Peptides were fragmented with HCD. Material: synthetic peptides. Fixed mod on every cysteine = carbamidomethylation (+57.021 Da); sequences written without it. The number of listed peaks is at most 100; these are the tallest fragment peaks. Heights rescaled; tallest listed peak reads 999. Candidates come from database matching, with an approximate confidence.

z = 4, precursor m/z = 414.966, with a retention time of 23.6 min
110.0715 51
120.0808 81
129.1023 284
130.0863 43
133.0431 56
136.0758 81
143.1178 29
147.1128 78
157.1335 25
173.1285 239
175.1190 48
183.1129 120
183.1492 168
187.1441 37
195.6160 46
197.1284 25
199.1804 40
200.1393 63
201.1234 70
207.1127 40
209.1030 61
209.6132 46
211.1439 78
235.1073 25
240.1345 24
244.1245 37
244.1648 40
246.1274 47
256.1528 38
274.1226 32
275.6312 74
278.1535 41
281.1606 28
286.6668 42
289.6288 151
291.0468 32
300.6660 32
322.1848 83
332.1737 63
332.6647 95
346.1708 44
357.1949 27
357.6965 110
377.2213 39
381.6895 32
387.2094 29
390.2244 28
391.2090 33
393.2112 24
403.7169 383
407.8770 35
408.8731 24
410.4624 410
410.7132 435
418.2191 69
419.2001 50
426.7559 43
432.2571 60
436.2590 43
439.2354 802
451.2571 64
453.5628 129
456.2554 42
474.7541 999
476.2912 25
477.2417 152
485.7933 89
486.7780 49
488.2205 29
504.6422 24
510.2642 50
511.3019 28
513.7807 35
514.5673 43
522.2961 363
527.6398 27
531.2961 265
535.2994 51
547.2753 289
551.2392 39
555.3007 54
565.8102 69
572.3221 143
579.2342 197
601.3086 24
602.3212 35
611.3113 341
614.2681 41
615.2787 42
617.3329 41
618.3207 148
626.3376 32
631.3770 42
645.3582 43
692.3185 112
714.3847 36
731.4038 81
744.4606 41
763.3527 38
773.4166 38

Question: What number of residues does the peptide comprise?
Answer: The peptide has 15 residues.

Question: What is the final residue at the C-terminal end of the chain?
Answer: Residue: arginine (R).

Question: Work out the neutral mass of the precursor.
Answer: Evaluating 4 × (m/z − 1.00728) gives 1655.835 Da.

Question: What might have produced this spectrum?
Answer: QVAHCLAAYAPRGSR - confident

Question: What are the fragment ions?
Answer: y1 +R = 175.1190; y5 = 572.3221; y5^2 = 286.6668; y6^2 +A = 322.1848; y7^2 +Y = 403.7169; y8^2 +A = 439.2354; y9^2 +A = 474.7541; y10^2 +L = 531.2961; y11^2 +C = 611.3113; y11^3 = 407.8770; y12^3 +H = 453.5628; y13^3 +A = 477.2417; y14^3 +V = 510.2642; y5-NH3 = 555.3007; y5-NH3^2 = 278.1535; y6-NH3 = 626.3376; y10-H2O^2 = 522.2961; b3-H2O = 281.1606; b4-H2O = 418.2191; b4-NH3 = 419.2001; b4-H2O^2 = 209.6132; b5-NH3 = 579.2342; b5-H2O^2 = 289.6288; b6-NH3 = 692.3185; b6-H2O^2 = 346.1708; b7-NH3 = 763.3527; b7-H2O^2 = 381.6895; a2 = 200.1393; p-H2O^4 = 410.4624; int(AY-CO) = 207.1127; int(AH) = 209.1030; int(AY) = 235.1073; int(CL-CO) = 246.1274; int(CL) = 274.1226; immonium H = 110.0715; immonium C(cam) = 133.0431; immonium Y = 136.0758; p-H2O^4 M+1 = 410.7132

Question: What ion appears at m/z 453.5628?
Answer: mz=453.5628; ion=y12^3; description=the last 12 residues (HCLAAYAPRGSR), charge 3+

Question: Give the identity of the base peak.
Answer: Identity of m/z 474.7541: y9^2 - the last 9 residues (AAYAPRGSR), charge 2+.

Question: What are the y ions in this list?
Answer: y1, y5, y6, y7, y8, y9, y10, y11, y12, y13 and y14.